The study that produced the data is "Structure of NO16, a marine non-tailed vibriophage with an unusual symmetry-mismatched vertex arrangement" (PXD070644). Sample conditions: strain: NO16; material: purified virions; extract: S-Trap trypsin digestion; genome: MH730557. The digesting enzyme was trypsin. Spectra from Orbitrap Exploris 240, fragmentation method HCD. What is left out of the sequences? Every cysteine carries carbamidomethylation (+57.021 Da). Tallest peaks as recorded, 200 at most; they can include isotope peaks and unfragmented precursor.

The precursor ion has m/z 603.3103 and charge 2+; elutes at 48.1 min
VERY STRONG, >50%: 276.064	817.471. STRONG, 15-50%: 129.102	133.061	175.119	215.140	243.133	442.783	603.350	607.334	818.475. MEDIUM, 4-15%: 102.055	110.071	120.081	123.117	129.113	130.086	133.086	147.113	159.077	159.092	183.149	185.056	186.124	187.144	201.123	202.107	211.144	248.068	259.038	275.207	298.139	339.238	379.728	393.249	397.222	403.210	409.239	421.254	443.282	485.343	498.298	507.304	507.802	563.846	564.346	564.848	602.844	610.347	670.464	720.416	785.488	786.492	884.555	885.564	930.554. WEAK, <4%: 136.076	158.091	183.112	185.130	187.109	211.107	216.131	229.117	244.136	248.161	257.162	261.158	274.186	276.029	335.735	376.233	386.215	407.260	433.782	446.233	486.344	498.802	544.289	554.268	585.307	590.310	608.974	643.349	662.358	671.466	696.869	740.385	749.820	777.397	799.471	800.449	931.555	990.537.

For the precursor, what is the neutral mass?
1204.606 Da, the result of (m/z minus 1.00728) times 2.

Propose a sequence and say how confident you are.
DCLPIWFVR
Match confidence: 0.99

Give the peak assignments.
mz,ion
120.081,imm. F
129.113,imm. R
158.091,y1-NH3
159.092,imm. W
175.119,y1
248.068,a2
257.162,y2-NH3
274.186,y2
276.064,b2
397.222,internal-PIW
409.239,y6++
421.254,y3
544.289,internal-PIWF
590.310,y4-NH3
607.334,y4
720.416,y5
800.449,y6-NH3
817.471,y6
818.475,y6 iso1
930.554,y7
931.555,y7 iso1

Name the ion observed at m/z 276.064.
The ion observed at m/z 276.064 is b2. It represents the first 2 residues (DC), charge 1+.